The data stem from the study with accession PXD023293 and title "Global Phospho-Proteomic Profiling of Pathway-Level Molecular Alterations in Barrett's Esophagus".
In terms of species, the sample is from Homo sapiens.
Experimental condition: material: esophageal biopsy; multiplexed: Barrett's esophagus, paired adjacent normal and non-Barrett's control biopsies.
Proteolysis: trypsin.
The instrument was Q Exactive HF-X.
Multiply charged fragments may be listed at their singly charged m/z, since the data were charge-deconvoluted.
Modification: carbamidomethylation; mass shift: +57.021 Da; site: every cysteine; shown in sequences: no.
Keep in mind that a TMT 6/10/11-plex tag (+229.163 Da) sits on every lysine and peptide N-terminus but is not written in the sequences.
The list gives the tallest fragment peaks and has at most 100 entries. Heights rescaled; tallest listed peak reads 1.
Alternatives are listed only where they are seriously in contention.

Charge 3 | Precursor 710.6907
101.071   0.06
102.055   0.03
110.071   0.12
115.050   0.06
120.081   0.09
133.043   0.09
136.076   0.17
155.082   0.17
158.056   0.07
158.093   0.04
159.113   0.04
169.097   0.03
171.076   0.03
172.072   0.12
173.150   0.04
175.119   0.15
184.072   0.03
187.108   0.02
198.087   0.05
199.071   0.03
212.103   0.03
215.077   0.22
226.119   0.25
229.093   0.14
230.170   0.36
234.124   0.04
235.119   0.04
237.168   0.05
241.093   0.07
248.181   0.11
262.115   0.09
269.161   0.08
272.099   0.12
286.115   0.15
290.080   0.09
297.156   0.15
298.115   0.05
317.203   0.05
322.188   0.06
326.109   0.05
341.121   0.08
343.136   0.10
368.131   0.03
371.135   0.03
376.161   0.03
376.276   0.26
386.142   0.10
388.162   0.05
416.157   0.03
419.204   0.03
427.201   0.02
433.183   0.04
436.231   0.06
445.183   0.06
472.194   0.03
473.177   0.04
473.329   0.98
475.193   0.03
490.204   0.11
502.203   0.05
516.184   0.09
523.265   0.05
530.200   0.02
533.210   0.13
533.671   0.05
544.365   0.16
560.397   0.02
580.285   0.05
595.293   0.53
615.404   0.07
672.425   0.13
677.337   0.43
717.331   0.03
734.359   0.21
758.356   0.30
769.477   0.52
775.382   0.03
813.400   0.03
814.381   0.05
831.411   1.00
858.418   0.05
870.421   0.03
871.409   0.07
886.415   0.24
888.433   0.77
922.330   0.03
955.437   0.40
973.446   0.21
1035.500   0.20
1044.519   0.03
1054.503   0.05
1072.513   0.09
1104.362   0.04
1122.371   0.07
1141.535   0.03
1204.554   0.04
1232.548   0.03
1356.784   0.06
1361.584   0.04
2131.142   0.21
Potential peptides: {"SYDYQSVCEPGAAPK": 0.99}
Formula: C88[13C]8H146N20[15N]2O30S; Calculated mass: 2129.0505 Da; Explained intensity: 43%; Bonds covered: 13 of 14; From protein: Voltage-dependent calcium channel subunit alpha-2/delta-1 (CACNA2D1, P54289); Residues whose order the peaks leave open: Y2-D3
Assignments:
473.329  y2
595.293  b3
769.477  y6
955.437  b6-H2O
230.170  tag ion
758.356  b4
376.276  y1
226.119  int(PGA)
886.415  b5
973.446  b6
136.076  immonium Y
544.365  y3
297.156  int(PGAA)
672.425  y5
133.043  immonium C(cam)
1072.513  b7
615.404  y4
101.071  immonium Q
317.203  b1
858.418  a5
237.168  y2 2+
1054.503  b7-H2O
1361.584  b9
1204.554  a8
1044.519  a7
102.055  immonium E
1232.548  b8